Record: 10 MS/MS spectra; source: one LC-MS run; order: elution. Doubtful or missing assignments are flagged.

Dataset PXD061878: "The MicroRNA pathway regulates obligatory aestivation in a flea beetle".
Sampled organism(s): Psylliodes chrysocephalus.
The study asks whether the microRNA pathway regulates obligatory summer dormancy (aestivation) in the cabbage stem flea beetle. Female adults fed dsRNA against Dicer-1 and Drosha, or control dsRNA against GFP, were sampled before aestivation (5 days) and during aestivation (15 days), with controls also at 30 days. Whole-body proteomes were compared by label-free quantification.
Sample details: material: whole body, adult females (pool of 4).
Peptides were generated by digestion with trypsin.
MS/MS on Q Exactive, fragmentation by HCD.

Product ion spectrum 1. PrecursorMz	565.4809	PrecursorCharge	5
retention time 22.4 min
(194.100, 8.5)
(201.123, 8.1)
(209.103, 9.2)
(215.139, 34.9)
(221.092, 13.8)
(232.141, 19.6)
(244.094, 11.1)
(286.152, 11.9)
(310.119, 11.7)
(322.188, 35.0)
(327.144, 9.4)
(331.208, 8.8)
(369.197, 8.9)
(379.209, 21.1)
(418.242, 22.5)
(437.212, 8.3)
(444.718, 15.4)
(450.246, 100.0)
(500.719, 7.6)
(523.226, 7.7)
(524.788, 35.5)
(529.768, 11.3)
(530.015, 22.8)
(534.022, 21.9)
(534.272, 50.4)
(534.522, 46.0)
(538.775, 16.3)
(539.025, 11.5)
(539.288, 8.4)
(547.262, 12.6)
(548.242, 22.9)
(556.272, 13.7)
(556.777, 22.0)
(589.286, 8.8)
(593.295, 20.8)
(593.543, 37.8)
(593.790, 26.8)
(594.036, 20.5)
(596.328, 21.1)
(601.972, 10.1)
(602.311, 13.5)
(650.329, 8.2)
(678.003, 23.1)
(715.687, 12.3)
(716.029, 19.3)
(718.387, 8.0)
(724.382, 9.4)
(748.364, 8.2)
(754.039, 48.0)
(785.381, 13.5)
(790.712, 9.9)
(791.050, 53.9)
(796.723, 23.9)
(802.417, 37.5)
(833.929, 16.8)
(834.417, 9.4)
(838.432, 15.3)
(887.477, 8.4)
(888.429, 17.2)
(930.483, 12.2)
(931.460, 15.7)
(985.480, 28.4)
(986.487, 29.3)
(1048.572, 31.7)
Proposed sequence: TIGYQDINNHAC[Carbamidomethyl]TTGKPINQGGIHGR picked at isotope +1 - strong
Calculated monoisotopic mass: 2821.3678 Da
Protein match: glutamate dehydrogenase [NAD(P)(+)] (PSYICH_LOCUS13718, A0A9P0D849)
Precursor neutral mass: 2822.368 Da (M+1 peak)
Peak assignments: 215.139 is b2 | 232.141 is y2 | 369.197 is y3 | 524.788 is y10++ | 596.328 is y6 | 601.972 is y17+++ | 602.311 is y17+++ isotope | 678.003 is y19+++ | 715.687 is y20+++ | 718.387 is y14++ | 724.382 is y7 | 754.039 is y21+++ | 796.723 is y22+++ | 833.929 is y16++ | 838.432 is y8 | 1048.572 is y10

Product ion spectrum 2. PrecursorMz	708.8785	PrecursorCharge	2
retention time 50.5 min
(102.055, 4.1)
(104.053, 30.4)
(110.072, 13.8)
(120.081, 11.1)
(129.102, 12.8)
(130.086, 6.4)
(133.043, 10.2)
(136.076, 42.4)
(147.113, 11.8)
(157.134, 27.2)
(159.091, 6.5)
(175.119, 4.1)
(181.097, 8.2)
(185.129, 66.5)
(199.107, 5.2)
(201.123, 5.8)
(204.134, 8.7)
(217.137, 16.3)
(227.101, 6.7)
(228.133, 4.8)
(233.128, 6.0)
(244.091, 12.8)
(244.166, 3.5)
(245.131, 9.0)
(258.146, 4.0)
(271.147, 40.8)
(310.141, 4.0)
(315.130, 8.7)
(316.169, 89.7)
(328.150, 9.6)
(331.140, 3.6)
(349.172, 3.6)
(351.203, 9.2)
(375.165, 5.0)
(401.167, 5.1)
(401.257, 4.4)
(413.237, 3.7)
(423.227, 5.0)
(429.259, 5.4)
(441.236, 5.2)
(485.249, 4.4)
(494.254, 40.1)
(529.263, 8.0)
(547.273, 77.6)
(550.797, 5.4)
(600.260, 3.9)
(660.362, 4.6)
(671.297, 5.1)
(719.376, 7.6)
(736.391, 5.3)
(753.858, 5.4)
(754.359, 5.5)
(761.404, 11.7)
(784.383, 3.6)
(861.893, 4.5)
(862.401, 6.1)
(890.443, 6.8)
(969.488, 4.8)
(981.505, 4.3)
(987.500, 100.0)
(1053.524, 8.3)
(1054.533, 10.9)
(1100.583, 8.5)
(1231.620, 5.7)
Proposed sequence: ALMLPETIPTSDK picked at isotope +1 - very strong
Calculated monoisotopic mass: 1414.7378 Da
Protein match: Mitochondrial proton/calcium exchanger protein (PSYICH_LOCUS748, A0A9P0CIM1)
Precursor neutral mass: 1415.742 Da (M+1 peak)
Peak assignments: 102.055 is E immonium | 104.053 is M immonium | 129.102 is y1-H2O | 130.086 is y1-NH3 | 147.113 is y1 | 157.134 is a2 | 181.097 is internal-PT-H2O | 185.129 is b2 | 199.107 is internal-PT | 217.137 is internal-LM-CO | 227.101 is internal-PE | 245.131 is internal-LM | 310.141 is internal-PET-H2O | 316.169 is b3 | 328.150 is internal-PET | 349.172 is y3 | 401.167 is internal-PTSD | 413.237 is internal-TIPT | 441.236 is internal-LPET | 485.249 is y9-H2O++ | 494.254 is y9++ | 529.263 is y5-H2O | 547.273 is y5 | 550.797 is y10++ | 660.362 is y6 | 761.404 is y7 | 890.443 is y8 | 969.488 is y9-H2O | 987.500 is y9 | 1100.583 is y10 | 1231.620 is y11

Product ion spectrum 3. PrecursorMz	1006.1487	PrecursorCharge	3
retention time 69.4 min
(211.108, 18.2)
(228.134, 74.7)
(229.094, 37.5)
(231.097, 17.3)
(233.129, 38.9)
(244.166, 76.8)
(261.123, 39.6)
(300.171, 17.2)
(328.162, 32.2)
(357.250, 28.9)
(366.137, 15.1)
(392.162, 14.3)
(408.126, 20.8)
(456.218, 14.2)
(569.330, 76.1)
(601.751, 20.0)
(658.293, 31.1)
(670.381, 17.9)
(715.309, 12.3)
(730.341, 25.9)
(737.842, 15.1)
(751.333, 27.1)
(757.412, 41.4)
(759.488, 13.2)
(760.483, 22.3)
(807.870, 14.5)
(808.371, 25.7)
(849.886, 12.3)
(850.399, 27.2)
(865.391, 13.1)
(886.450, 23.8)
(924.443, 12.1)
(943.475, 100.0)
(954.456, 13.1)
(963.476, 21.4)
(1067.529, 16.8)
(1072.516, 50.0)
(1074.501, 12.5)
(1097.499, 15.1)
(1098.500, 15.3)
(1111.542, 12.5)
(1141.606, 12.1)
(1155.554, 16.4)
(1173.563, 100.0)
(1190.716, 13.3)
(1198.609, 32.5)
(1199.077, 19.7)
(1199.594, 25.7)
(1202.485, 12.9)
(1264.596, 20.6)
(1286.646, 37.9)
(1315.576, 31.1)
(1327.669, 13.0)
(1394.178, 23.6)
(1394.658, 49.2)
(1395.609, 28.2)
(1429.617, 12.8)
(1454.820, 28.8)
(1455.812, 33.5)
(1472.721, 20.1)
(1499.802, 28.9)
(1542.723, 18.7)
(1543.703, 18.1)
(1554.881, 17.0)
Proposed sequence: INPYMSSPC[Carbamidomethyl]HIELWLTEGESTPDLPK picked at isotope +2 - very strong
Calculated monoisotopic mass: 3013.4201 Da
Protein match: Large ribosomal subunit protein uL22 (PSYICH_LOCUS4508, A0A9P0G846)
Precursor neutral mass: 3015.424 Da (M+2 peak)
Peak assignments: 211.108 is b2-NH3 | 228.134 is b2 | 231.097 is internal-TE | 233.129 is internal-PY-CO | 244.166 is y2 | 261.123 is internal-PY | 300.171 is internal-LW | 357.250 is y3 | 392.162 is internal-PYM | 569.330 is y5 | 670.381 is y6 | 715.309 is b12++ | 757.412 is y7 | 886.450 is y8 | 943.475 is y9 | 1072.516 is y10 | 1111.542 is y19++ | 1155.554 is y11-H2O | 1173.563 is y11 | 1286.646 is y12 | 1429.617 is b12 | 1472.721 is y13 | 1542.723 is b13

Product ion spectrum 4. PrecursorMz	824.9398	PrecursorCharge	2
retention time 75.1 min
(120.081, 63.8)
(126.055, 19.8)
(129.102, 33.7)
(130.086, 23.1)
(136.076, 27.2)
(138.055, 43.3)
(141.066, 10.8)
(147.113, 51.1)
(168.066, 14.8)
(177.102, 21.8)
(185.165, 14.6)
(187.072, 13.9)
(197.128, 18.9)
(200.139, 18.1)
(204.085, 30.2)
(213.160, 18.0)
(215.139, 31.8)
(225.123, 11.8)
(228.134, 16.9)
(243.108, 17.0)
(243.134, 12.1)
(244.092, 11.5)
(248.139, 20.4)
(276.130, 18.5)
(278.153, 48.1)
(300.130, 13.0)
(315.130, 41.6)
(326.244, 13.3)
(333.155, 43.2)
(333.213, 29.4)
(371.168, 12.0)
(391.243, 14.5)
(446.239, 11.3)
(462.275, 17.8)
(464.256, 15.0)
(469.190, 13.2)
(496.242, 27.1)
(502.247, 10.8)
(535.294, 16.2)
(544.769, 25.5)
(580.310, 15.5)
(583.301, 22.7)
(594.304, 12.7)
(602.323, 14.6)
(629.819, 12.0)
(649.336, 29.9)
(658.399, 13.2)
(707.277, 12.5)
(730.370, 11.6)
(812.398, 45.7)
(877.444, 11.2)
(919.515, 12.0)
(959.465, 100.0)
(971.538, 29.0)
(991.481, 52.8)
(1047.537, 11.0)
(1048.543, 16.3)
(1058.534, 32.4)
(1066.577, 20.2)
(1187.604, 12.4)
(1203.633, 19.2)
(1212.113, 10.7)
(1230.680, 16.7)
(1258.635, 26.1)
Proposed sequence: [Carbamidomethyl]-FAGLHFFNPVAIMK - weak
Precursor neutral mass: 1647.865 Da
Peak assignments: 120.081 is F immonium | 129.102 is y1-H2O | 130.086 is y1-NH3 | 147.113 is y1 | 177.102 is a1 | 197.128 is internal-PV | 248.139 is a2 | 276.130 is b2 | 278.153 is y2 | 333.155 is b3 | 391.243 is y3 | 446.239 is b4 | 462.275 is y4 | 496.242 is b8++ | 544.769 is b9++ | 583.301 is b5 | 594.304 is b10++ | 602.323 is y10++ | 629.819 is b11++ | 658.399 is y6 | 730.370 is b6 | 877.444 is b7 | 919.515 is y8 | 991.481 is b8 | 1066.577 is y9 | 1187.604 is b10 | 1203.633 is y10 | 1258.635 is b11

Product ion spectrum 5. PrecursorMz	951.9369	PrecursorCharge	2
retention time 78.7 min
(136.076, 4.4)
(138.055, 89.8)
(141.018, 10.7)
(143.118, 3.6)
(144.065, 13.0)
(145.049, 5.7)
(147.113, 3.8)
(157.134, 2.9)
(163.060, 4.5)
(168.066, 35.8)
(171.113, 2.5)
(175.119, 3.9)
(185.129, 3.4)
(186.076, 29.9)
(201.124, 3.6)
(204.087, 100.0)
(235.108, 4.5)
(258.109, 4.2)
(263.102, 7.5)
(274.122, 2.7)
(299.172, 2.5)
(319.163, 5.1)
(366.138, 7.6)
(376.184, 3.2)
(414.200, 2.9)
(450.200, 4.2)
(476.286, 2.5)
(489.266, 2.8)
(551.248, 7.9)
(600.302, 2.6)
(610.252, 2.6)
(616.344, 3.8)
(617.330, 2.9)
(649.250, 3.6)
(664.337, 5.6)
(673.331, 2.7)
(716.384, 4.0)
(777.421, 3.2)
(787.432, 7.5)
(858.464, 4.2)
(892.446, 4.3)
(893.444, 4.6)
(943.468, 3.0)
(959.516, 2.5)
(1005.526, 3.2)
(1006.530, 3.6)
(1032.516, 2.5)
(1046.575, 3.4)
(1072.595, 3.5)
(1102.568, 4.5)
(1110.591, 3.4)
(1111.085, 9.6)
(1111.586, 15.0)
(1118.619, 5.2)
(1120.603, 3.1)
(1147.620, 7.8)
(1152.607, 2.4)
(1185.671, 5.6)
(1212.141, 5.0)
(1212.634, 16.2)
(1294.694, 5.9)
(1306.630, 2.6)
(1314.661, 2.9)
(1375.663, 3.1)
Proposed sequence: DDHSSVFDAAAGIQLNDK - weak
Precursor neutral mass: 1901.859 Da
Peak assignments: 147.113 is y1 | 376.184 is y3 | 489.266 is y4 | 600.302 is y5-NH3 | 617.330 is y5 | 787.432 is y7 | 858.464 is y8

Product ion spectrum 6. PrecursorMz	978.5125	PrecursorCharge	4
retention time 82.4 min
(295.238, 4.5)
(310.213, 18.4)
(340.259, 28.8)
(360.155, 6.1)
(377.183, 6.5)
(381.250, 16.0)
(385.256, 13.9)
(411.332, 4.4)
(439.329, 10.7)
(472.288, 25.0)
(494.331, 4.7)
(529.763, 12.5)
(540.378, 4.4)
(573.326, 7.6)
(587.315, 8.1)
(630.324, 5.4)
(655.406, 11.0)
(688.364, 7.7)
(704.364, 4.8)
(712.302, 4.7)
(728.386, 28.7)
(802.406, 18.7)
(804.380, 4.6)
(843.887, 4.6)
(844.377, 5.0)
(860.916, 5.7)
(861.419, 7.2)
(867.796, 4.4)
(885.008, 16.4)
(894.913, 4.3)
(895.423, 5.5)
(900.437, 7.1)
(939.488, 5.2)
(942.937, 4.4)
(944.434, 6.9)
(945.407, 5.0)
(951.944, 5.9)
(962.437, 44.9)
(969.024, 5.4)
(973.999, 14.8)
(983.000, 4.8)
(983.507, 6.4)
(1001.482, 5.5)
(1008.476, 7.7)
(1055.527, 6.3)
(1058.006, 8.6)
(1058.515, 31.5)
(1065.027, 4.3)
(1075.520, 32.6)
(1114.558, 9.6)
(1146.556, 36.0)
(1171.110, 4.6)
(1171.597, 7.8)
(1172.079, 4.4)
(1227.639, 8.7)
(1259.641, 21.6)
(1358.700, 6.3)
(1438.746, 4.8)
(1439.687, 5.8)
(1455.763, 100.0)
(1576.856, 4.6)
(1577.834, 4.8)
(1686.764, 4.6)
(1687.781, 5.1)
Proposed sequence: LLIVTDPSFDHQPITEASYVNIPVIALC[Carbamidomethyl]NTDSPLR picked at isotope +2 - very strong
Calculated monoisotopic mass: 3908.0030 Da
Protein match: Small ribosomal subunit protein uS2 (PSYICH_LOCUS10625, A0A9P0GHB9)
Precursor neutral mass: 3910.021 Da (M+2 peak)
Peak assignments: 310.213 is internal-IPV | 340.259 is b3 | 377.183 is internal-YVN | 381.250 is internal-PVIA | 385.256 is y3 | 411.332 is a4 | 439.329 is b4 | 472.288 is y4 | 494.331 is internal-PVIAL | 540.378 is b5 | 587.315 is y5 | 630.324 is y11++ | 655.406 is b6 | 688.364 is y6 | 712.302 is internal-PSFDHQ | 728.386 is y13++ | 802.406 is y7 | 939.488 is b17++ | 944.434 is y8-H2O | 945.407 is y8-NH3 | 962.437 is y8 | 973.999 is b18-H2O++ | 983.000 is b18++ | 983.507 is b18++ isotope | 1055.527 is b19-H2O++ | 1075.520 is y9 | 1146.556 is y10 | 1227.639 is b22++ | 1259.641 is y11 | 1358.700 is y12 | 1438.746 is y13-NH3 | 1455.763 is y13

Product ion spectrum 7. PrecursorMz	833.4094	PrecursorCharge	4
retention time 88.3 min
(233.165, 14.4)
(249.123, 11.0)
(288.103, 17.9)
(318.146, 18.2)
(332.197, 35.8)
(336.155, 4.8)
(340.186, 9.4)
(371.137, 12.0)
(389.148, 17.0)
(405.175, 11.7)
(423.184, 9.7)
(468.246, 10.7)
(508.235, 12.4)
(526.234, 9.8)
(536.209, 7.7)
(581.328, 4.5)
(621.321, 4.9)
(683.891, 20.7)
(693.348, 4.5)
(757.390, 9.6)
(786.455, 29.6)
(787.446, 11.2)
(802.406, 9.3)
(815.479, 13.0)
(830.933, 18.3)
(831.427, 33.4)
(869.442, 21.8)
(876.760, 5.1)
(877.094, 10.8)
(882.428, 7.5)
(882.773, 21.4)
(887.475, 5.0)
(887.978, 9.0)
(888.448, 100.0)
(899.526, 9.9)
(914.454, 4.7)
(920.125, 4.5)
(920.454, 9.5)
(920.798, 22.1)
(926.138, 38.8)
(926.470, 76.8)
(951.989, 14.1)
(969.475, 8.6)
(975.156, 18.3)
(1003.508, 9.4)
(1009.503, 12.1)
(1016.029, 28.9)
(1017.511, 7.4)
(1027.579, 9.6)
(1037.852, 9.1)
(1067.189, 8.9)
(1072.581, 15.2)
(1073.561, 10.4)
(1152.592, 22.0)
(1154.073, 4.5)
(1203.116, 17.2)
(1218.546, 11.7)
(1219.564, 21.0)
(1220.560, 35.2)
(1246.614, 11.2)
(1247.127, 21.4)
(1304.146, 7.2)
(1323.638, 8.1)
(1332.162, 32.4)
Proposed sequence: MSSTFIGNSTC[Carbamidomethyl]IQELFKRISEQFTAMFR picked at isotope +1 - very strong
Calculated monoisotopic mass: 3328.6043 Da
Protein match: Tubulin beta chain (PSYICH_LOCUS1934, A0A9P0G891)
Precursor neutral mass: 3329.608 Da (M+1 peak)
Peak assignments: 249.123 is internal-TF | 288.103 is b3-H2O | 318.146 is internal-STF-H2O | 336.155 is internal-STF | 389.148 is b4-H2O | 405.175 is internal-EQF | 423.184 is internal-SSTF | 536.209 is b5-H2O | 693.348 is y11++ | 757.390 is y12++ | 802.406 is y19+++ | 830.933 is y13++ | 831.427 is y20+++ | 869.442 is y21+++ | 882.428 is y7-H2O | 887.475 is y14++ | 887.978 is y14++ isotope | 888.448 is y22+++ | 926.138 is y23+++ | 926.470 is y23+++ isotope | 951.989 is y15++ | 975.156 is y24+++ | 1016.029 is y16++ | 1037.852 is y26+++ | 1072.581 is y17++ | 1152.592 is y18++ | 1203.116 is y19++ | 1246.614 is y20++ | 1323.638 is y22-NH3++ | 1332.162 is y22++

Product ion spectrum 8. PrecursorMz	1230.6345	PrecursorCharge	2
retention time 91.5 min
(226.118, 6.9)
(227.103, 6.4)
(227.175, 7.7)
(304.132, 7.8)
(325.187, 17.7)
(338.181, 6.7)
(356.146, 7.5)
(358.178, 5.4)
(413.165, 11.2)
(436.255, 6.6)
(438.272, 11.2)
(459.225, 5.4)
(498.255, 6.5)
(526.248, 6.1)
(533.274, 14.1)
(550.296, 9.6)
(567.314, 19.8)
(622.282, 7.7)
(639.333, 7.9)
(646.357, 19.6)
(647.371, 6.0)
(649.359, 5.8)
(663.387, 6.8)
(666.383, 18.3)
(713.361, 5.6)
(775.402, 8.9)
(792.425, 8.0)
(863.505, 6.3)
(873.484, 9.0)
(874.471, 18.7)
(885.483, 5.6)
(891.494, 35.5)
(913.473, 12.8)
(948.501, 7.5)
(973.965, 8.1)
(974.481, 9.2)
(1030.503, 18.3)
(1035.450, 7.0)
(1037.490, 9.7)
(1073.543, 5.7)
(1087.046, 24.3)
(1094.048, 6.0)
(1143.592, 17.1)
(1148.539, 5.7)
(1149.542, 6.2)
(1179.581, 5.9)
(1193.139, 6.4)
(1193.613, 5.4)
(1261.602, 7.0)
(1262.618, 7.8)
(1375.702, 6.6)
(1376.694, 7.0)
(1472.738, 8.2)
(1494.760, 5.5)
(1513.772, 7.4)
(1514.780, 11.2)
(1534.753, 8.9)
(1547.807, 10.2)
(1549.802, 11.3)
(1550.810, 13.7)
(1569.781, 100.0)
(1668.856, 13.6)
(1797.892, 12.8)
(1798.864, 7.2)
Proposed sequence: GPAPLNLEVPPYTYPEEGLLIVG with a sodium ion in place of a proton (+21.982 Da); the site is not settled - weak
Precursor neutral mass: 2459.254 Da
Peak assignments: 226.118 is b3 | 227.175 is internal-LL | 325.187 is internal-PLN | 358.178 is internal-PPY | 436.255 is b5 | 438.272 is internal-PLNL | 459.225 is internal-PPYT | 533.274 is b6-NH3 | 550.296 is b6 | 567.314 is internal-PLNLE | 646.357 is b7-NH3 | 663.387 is b7 | 666.383 is internal-PLNLEV | 775.402 is b8-NH3 | 792.425 is b8 | 873.484 is b9-H2O | 874.471 is b9-NH3 | 891.494 is b9 | 948.501 is y9 | 1472.738 is y13 | 1494.760 is b14-H2O | 1569.781 is y14 | 1668.856 is y15 | 1797.892 is y16

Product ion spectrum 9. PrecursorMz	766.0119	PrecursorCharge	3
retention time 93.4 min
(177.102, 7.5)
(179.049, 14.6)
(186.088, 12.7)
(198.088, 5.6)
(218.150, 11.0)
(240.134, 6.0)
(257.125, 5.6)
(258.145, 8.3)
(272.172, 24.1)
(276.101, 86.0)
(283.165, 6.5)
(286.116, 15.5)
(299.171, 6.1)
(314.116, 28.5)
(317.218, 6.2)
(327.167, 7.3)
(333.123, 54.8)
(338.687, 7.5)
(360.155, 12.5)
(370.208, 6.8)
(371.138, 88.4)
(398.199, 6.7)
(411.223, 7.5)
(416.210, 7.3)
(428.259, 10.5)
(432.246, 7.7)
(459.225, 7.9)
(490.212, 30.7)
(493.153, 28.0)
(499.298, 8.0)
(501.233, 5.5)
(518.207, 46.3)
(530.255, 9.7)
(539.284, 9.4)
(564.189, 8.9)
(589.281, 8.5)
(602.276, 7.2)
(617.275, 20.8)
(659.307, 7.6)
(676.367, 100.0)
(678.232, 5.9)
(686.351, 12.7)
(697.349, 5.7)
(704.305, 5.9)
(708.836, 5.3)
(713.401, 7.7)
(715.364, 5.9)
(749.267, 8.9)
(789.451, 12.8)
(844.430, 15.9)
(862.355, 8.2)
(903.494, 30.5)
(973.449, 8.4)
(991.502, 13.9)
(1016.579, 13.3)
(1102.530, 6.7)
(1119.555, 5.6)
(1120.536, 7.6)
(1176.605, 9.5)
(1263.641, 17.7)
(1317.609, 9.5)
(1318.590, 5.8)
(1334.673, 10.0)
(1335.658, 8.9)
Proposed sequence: DGISQTLEEFGGTVLANAC[Carbamidomethyl]GPC[Carbamidomethyl] - very strong
Calculated monoisotopic mass: 2295.0147 Da
Protein match: Aconitate hydratase, mitochondrial (PSYICH_LOCUS15597, A0A9P0GMS2)
Precursor neutral mass: 2295.014 Da
Peptide ends: one end was not made by the enzyme
Peak assignments: 179.049 is y1 | 257.125 is internal-ANA | 258.145 is a3 | 276.101 is y2 | 299.171 is internal-LAN | 333.123 is y3 | 370.208 is internal-LANA | 493.153 is y4 | 501.233 is b5 | 564.189 is y5 | 602.276 is b6 | 678.232 is y6 | 697.349 is b7-H2O | 715.364 is b7 | 749.267 is y7 | 862.355 is y8 | 973.449 is b9 | 1317.609 is b13-H2O | 1318.590 is b13-NH3

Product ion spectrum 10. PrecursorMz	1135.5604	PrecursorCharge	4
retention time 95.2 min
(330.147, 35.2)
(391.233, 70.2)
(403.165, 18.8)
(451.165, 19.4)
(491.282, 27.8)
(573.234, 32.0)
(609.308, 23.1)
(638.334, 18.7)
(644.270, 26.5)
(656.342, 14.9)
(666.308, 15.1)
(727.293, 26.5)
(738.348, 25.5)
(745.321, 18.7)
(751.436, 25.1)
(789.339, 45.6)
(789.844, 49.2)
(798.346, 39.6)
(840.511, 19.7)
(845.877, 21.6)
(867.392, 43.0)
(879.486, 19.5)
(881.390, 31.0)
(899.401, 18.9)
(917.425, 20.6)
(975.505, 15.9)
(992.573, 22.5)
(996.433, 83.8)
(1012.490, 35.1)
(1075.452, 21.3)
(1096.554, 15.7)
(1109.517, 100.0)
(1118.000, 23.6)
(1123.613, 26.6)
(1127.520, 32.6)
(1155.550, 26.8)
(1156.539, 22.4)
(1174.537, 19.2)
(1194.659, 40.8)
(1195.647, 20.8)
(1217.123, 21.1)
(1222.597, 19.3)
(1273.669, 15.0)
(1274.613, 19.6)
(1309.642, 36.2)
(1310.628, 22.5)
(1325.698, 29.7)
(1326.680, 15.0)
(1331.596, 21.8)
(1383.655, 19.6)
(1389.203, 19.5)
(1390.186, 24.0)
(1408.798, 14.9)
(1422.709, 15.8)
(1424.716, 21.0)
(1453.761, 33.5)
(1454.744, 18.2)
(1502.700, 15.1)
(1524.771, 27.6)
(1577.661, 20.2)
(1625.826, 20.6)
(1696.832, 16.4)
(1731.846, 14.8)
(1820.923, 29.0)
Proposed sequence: EGIHWEFIDFGMDLAAC[Carbamidomethyl]IELIEKPMGILSILEEESMFPK picked at isotope +1 - very strong
Calculated monoisotopic mass: 4537.1969 Da
Protein match: Myosin heavy chain, muscle (PSYICH_LOCUS1747, A0A9P0CEG7)
Precursor neutral mass: 4538.212 Da (M+1 peak)
Peak assignments: 391.233 is y3 | 403.165 is internal-C[Carbamidomethyl]IE | 451.165 is internal-DFGM | 609.308 is y5 | 666.308 is b11++ | 738.348 is y6 | 789.339 is b13++ | 789.844 is b13++ isotope | 845.877 is b14++ | 867.392 is y7 | 881.390 is b15++ | 899.401 is b7 | 996.433 is y8 | 1012.490 is b8 | 1109.517 is y9 | 1118.000 is b19++ | 1127.520 is b9 | 1174.537 is b20++ | 1217.123 is y21++ | 1222.597 is y10 | 1273.669 is y22++ | 1309.642 is y11 | 1310.628 is b34+++ | 1331.596 is b11 | 1389.203 is y24++ | 1422.709 is y12 | 1424.716 is y25++ | 1577.661 is b13 | 1820.923 is y16